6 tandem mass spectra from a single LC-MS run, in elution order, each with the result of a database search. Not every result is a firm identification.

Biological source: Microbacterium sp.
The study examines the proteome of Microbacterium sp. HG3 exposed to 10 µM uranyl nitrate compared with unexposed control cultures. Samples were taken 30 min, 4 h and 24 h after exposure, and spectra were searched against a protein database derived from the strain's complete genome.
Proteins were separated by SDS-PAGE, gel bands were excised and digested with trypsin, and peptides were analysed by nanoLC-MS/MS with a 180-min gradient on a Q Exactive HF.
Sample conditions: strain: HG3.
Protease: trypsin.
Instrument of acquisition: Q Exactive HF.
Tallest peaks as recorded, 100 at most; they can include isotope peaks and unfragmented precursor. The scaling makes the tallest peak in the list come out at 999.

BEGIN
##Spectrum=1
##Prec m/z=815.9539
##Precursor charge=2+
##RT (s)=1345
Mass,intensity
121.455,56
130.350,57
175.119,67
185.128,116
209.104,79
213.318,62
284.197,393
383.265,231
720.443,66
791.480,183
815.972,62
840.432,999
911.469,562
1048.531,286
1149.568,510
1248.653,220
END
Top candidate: LAVVVTHAPAGAANPSR
Conf.: confident, 99%
Alternative assignments: none close
Mods: none
Formula: C71H119N23O21
Fragment annotation:
  840.432 y9+
  911.469 y10+
  1149.568 y12+
  284.197 b3+
  1048.531 y11+
  383.265 b4+
  1248.653 y13+
  791.480 b8+
  185.128 b2+
  209.104 int. HA
  175.119 y1+
  720.443 b7+

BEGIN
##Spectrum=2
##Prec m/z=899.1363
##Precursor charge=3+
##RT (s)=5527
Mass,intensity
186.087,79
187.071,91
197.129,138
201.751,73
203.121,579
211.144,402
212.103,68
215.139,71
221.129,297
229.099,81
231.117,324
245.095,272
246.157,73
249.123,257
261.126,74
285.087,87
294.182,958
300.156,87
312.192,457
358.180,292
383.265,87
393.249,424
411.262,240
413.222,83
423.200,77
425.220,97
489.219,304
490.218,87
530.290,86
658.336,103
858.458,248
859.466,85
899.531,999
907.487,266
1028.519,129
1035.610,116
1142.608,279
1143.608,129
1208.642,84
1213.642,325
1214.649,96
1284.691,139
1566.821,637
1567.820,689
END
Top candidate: VMPLTVPM(ox)LMPNAAAGNLSLQFHAR
Conf.: tentative, 50%
Alternative assignments: VMPLTVPMLM(ox)PNAAAGNLSLQFHAR [tentative, 40%]
The peaks do not settle the modification site.
Fragment annotation (top candidate):
  294.182 int. PLT-H2O
  1567.820 y15+ 13C
  1566.821 y15+
  203.121 a2+
  312.192 int. PLT
  1213.642 y11+
  231.117 b2+
  489.219 int. PM(ox)LM
  358.180 int. PM(ox)L
  1142.608 y10+
  858.458 y7+
  411.262 int. PLTV
  1284.691 y12+
  1143.608 y10+ 13C
  658.336 y5+
  1214.649 y11+ 13C
  490.218 int. PM(ox)LM 13C
  530.290 y4+
  859.466 y7+ 13C
  1208.642 b11-H2O+
  246.157 y2+

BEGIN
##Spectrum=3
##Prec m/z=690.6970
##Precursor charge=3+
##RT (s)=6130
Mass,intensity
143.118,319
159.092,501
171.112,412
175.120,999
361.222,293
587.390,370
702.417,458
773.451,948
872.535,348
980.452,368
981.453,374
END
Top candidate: YVDRM(ox)DLAFAVADLIVSR
Conf.: fairly confident, 90%
Alternative assignments: none close
Mods: oxidation on M5
Formula: C92H148N24O28S
Fragment annotation:
  175.120 y1+
  773.451 y7+
  702.417 y6+
  171.112 int. AV
  981.453 b8+ 13C
  587.390 y5+
  980.452 b8+
  872.535 y8+
  143.118 int. AV-CO
  361.222 y3+

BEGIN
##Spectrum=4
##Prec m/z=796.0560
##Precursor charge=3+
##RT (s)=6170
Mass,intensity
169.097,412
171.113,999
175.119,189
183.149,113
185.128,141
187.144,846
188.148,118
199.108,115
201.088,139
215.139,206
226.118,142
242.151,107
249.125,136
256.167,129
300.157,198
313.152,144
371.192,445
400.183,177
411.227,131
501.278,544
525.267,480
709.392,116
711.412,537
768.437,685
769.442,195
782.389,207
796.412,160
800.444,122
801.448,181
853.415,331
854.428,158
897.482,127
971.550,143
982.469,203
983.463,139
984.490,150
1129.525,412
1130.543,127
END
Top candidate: GLEAIATAPTNSMFEAAWNTYK
Conf.: fairly confident, 90%
Alternative assignments: none close
Mods: none
Formula: C107H160N26O34S
Fragment annotation:
  171.113 b2+
  525.267 y4+
  371.192 b4+
  1129.525 y9+
  853.415 y7+
  782.389 y6+
  982.469 y8+
  300.157 b3+
  400.183 int. PTNS
  313.152 int. PTN
  411.227 y3+
  256.167 int. AIA
  709.392 b8-H2O+

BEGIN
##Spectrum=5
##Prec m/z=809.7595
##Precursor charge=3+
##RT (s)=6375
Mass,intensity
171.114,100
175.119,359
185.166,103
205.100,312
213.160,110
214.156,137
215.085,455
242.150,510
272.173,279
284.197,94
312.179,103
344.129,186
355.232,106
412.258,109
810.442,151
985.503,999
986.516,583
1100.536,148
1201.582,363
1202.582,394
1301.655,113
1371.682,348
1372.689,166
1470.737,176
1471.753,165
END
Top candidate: MTEAGIIQIVAVTDPMQLGFHR
Conf.: fairly confident, 90%
Alternative assignments: none close
Mods: none
Formula: C107H175N29O31S2
Fragment annotation:
  985.503 y8+
  242.150 int. IQ
  215.085 b2-H2O+
  1202.582 y10+ 13C
  1201.582 y10+
  175.119 y1+
  1371.682 y12+
  205.100 a2+
  344.129 b3-H2O+
  1470.737 y13+
  1372.689 y12+ 13C
  1471.753 y13+ 13C
  1100.536 y9+
  214.156 int. IQ-CO
  213.160 int. IV
  412.258 int. GIIQ
  355.232 int. IIQ
  185.166 int. IV-CO
  312.179 y2+
  171.114 int. GI
  284.197 int. GII

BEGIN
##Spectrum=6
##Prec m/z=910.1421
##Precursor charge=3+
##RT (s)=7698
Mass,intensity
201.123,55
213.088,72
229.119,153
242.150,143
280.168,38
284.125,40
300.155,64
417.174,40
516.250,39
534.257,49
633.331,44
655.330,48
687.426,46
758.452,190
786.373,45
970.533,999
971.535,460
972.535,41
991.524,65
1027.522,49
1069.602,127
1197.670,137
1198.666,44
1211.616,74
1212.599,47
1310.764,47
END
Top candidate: VEASFVPTVIDEMIQVPDAGSIAAIR
Conf.: fairly confident, 90%
Alternative assignments: none close
Mods: none
Formula: C121H198N30O39S
Fragment annotation:
  970.533 y10+
  971.535 y10+ 13C
  758.452 y8+
  229.119 b2+
  242.150 int. IQ
  1197.670 y12+
  1069.602 y11+
  213.088 int. PD
  991.524 y19-NH3++
  300.155 b3+
  201.123 a2+
  534.257 b5+
  655.330 int. PTVIDE
  1310.764 y13+
  687.426 y7+
  1198.666 y12+ 13C
  633.331 b6+
  972.535 y10+ 13C2
  284.125 int. PDA
  516.250 b5-H2O+